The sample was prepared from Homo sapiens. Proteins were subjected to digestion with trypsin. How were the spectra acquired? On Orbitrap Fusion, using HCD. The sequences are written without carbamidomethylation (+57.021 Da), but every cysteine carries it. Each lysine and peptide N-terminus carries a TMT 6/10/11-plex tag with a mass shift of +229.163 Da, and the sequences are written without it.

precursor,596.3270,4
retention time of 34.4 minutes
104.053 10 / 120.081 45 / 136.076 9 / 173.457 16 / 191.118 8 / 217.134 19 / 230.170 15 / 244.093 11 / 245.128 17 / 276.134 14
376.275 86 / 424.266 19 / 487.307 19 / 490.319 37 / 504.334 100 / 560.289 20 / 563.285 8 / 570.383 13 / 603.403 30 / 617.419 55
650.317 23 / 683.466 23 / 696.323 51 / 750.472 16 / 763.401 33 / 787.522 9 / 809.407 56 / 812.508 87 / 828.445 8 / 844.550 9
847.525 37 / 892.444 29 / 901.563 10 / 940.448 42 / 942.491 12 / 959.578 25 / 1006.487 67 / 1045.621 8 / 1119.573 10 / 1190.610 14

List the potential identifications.
M(+15.99)WSIENIAFGSGGGLLQK [99%]

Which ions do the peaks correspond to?
504.334 y2 | 376.275 y1 | 1006.487 b6 | 617.419 y3 | 120.081 immonium F | 763.401 b4 | 892.444 b5 | 650.317 b3 | 487.307 y2-NH3 | 230.170 intact tag | 1190.610 b8 | 276.134 internal AFG | 942.491 b6-CH4SO | 244.093 internal EN | 104.053 immonium M | 901.563 y7 | 1119.573 b7 | 787.522 y5 | 844.550 y6 | 828.445 b5-CH4SO | 563.285 b2 | 1045.621 y9

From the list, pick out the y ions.
y1, y2, y3, y5, y6, y7 and y9.

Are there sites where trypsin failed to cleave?
No site was missed.

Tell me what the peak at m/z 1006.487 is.
Ion b6 is the peak at m/z 1006.487: the first 6 residues (MWSIEN), charge 1+.

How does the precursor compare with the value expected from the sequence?
Calculated m/z 596.3278 implies an error of -1.3 ppm.